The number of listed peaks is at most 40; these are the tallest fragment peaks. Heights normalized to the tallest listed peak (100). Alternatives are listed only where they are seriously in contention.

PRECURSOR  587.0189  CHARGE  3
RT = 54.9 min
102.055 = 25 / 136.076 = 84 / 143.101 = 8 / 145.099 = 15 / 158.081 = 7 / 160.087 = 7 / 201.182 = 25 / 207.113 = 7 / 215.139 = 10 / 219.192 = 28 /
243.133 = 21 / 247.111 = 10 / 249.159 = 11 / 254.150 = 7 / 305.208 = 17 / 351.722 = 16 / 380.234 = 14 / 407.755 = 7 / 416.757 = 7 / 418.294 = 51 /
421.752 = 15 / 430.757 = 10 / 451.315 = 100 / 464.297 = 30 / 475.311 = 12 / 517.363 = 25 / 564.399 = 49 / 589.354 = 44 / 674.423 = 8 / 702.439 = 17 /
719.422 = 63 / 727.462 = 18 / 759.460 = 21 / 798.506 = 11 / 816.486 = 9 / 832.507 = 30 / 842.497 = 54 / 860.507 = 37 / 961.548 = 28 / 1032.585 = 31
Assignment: [+304.2054]-IVSDLEAYIK[+304.2054] (0.99)
Modifications: an iTRAQ 8-plex tag on the N-terminus and an iTRAQ 8-plex tag on K10; Elemental formula: C67[13C]14H135N17[15N]2O23; Mass error: -2.3 ppm; Neutral mass: 1758.035 Da
Ions assigned:
102.055 imm E
136.076 imm Y
215.139 internal LE-CO
243.133 internal LE
418.294 b1
451.315 y1
517.363 b2
564.399 y2
719.422 b4
727.462 y3
798.506 y4
832.507 b5
961.548 b6
1032.585 b7

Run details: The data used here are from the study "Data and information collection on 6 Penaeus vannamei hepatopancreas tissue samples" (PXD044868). This sample is of Penaeus vannamei origin. Experimental condition: material: hepatopancreas; treatment: white spot syndrome virus infection; time: 12 h post infection. Protein digestion was performed with trypsin. The data come from Q Exactive HF.